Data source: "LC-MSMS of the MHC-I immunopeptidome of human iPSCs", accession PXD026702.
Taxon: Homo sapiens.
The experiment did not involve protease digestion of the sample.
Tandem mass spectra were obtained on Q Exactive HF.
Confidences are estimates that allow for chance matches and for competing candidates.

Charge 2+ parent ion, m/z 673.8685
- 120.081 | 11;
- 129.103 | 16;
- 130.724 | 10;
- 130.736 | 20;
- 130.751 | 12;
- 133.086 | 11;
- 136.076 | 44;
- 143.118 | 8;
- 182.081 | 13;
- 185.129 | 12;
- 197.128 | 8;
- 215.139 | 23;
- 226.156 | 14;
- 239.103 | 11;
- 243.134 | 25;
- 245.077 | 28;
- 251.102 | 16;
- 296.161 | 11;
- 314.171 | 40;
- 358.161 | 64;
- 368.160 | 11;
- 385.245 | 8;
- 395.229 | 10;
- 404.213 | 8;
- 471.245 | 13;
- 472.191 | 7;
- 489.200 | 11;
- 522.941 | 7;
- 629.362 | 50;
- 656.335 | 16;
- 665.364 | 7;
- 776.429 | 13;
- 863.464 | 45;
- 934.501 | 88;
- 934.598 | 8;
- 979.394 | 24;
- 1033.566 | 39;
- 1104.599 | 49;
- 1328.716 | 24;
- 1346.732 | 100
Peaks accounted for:
120.081  F immonium
185.129  internal-LA
215.139  a2+
226.156  internal-PK
243.134  b2+
296.161  b3-H2O+
314.171  b3+
395.229  b4-H2O+
404.213  y3+
629.362  y5+
665.364  parent-NH3++
776.429  y6+
863.464  y7+
934.501  y8+
1033.566  y9+
1104.599  y10+
1346.732  parent+
Interpretation: ELAVASFPKKQE
Estimated probability: 99%
PTMs: none
Formula: C61H99N15O19
Theoretical neutral mass: 1345.7242 Da
Precursor error: -1.3 ppm
Backbone bonds with an ion: 7 of 11
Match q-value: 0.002
Protein's organism: Homo sapiens
Precursor neutral mass: 1345.722 Da
Residues the ladder does not order: E1-L2, P8-K9, K10-E12